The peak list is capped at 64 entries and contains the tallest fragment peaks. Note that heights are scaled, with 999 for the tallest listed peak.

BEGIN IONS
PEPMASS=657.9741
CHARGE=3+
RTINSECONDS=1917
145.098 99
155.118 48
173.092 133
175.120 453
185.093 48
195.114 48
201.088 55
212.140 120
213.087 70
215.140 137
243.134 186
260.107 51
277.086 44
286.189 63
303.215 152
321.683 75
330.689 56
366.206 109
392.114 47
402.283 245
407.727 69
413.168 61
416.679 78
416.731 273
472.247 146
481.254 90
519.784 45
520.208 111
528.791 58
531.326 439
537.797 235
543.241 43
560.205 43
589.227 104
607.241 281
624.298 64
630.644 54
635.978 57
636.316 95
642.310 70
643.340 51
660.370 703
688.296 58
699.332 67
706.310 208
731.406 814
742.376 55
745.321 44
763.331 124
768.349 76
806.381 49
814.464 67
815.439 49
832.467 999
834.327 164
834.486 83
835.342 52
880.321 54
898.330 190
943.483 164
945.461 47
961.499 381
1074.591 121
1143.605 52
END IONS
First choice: KMEDSVGC[Trioxidation]LETAEEVKR (prob. 80%); alternatively none of these (prob. 20%)
Neutral mass: 1970.900 Da
Marked peaks: 145.10 -> int TA-CO; 173.09 -> int TA; 175.12 -> y1; 201.09 -> int AE; 215.14 -> int LE-CO; 243.13 -> int LE; 286.19 -> y2-NH3; 303.22 -> y2; 321.68 -> y5-H2O++; 330.69 -> y5++; 366.21 -> y6++; 402.28 -> y3; 407.73 -> y7-H2O++; 416.73 -> y7++; 472.25 -> y8-H2O++; 481.25 -> y8++; 528.79 -> y9-H2O++; 531.33 -> y4; 537.80 -> y9++; 643.34 -> y5-NH3; 660.37 -> y5; 731.41 -> y6; 880.32 -> b8-H2O; 898.33 -> b8; 943.48 -> y8-H2O; 961.50 -> y8; 1074.59 -> y9

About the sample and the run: Taxon: Homo sapiens. Sample conditions: material: primary hepatic stellate cells; treatment: vehicle (PBS); time: 1 h; extract: anti-His tag co-immunoprecipitation. The digestion used trypsin. Instrument: Orbitrap Fusion, HCD.